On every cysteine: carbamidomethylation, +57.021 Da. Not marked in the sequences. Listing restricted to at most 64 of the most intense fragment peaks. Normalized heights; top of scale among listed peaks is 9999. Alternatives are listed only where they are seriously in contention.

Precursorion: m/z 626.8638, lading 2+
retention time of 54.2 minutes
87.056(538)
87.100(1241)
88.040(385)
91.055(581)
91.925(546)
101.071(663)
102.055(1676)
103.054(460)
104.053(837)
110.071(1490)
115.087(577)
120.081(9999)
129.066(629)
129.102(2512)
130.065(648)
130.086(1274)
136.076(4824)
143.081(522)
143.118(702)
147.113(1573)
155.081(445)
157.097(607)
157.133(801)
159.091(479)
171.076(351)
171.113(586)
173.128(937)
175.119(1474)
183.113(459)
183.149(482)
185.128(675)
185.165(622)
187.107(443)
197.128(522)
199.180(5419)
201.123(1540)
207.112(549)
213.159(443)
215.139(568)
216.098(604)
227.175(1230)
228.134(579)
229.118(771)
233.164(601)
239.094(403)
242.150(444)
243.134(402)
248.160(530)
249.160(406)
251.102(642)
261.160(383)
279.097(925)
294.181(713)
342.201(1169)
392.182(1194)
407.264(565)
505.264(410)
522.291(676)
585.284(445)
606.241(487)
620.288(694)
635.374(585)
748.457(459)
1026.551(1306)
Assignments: y1 +K = 147.113; y2 +F = 294.181; y3 +L = 407.264; y4 +D = 522.291; y5 +I = 635.374; y6 +L = 748.457; y8 +DY = 1026.551; b2 +II = 227.175; b3 +D = 342.201; b4 +Y = 505.264; y1-H2O = 129.102; y1-NH3 = 130.086; a2 = 199.180; int(ID-CO) = 201.123; int(ID) = 229.118; int(LF-CO) = 233.164; int(DY-CO) = 251.102; int(LF) = 261.160; int(DY) = 279.097; int(IDY) = 392.182; imm(D) = 88.040; imm(F) = 120.081; imm(Y) = 136.076
What it could be:
1. IIDYLIDLFK (99%)
Molecular formula: C62H97N11O16
Precursor error: +1.3 ppm
Backbone bonds with an ion: 8 of 9
From protein: Chaperone protein DnaK (dnaK, A3DF25)
Taxon: Acetivibrio thermocellus
Precursor neutral mass: 1251.713 Da
Order not shown by the fragments: none

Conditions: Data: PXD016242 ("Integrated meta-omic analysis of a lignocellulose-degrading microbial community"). Sample conditions: organism: SEM1b microbial consortium (Ruminiclostridium thermocellum, Coprothermobacter proteolyticus, Methanothermobacter thermautotrophicus and others); material: cells from culture; medium: spruce cellulose medium; time: 18 h. Protease: trypsin. Peptides were fragmented with HCD and the spectra were recorded on Q Exactive.